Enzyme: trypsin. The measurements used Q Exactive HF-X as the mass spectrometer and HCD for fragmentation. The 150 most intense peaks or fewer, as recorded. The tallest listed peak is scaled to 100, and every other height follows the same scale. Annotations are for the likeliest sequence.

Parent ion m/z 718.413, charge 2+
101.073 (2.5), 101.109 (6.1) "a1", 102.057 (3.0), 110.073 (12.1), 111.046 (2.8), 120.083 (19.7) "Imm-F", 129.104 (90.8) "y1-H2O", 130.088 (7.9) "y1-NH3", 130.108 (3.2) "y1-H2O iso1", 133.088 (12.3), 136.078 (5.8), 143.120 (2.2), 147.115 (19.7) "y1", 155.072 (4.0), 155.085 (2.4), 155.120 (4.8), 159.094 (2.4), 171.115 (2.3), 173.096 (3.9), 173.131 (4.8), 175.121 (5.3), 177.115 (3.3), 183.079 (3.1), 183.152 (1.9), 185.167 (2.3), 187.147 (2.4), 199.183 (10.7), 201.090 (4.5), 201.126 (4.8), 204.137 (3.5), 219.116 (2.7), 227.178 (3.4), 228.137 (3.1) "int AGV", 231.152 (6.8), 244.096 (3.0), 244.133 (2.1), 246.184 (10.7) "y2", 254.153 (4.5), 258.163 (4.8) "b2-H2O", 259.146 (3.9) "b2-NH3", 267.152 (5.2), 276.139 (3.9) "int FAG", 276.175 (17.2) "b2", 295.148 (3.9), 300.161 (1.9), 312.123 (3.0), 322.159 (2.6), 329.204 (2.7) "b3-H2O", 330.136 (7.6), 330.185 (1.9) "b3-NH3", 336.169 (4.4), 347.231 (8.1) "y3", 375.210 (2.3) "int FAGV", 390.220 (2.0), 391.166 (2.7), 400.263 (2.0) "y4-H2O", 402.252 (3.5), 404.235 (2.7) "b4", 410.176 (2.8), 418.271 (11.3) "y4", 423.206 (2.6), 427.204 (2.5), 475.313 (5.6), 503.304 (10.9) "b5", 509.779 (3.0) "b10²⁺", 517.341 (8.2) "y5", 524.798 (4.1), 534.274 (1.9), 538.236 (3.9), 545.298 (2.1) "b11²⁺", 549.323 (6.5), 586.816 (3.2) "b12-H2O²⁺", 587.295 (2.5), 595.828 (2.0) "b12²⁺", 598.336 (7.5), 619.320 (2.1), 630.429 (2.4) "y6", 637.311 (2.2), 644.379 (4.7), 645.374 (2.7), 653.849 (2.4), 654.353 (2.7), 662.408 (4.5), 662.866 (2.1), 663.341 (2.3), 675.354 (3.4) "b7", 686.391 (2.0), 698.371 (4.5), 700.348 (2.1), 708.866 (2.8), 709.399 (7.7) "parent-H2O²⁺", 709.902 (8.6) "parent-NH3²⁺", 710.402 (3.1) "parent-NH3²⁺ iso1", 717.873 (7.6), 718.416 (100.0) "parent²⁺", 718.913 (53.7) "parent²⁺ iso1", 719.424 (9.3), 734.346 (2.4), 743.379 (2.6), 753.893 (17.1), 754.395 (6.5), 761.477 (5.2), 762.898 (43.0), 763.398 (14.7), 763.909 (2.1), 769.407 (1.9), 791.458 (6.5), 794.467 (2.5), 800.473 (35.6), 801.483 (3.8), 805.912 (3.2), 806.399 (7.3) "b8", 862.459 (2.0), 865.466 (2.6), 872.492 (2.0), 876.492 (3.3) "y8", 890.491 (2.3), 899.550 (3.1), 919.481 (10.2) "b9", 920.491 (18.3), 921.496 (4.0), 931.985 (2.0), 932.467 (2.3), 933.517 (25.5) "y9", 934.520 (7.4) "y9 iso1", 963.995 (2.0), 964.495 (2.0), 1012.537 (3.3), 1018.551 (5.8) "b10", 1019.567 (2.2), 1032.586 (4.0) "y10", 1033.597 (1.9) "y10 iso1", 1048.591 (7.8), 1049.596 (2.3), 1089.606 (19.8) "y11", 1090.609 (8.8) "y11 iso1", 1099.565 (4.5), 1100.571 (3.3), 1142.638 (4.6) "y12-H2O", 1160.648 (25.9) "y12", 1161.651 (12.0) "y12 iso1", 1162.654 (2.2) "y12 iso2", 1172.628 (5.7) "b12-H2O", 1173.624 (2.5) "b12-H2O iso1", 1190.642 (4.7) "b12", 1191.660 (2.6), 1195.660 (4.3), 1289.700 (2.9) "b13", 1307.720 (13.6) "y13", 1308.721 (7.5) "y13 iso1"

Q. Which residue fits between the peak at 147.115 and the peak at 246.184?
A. That is a gap of 99.069, so it matches valine (V) (residue mass 99.068).

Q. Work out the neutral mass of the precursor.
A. Multiplying (m/z − 1.00728) by 2 gives a neutral mass of 1434.811 Da.

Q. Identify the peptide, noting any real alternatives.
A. KFAGVGDMIVATVK, 0.99

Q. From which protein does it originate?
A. Large ribosomal subunit protein uL14 (rplN, A0AB35G093, Leuconostoc gelidum), residues 31 to 44.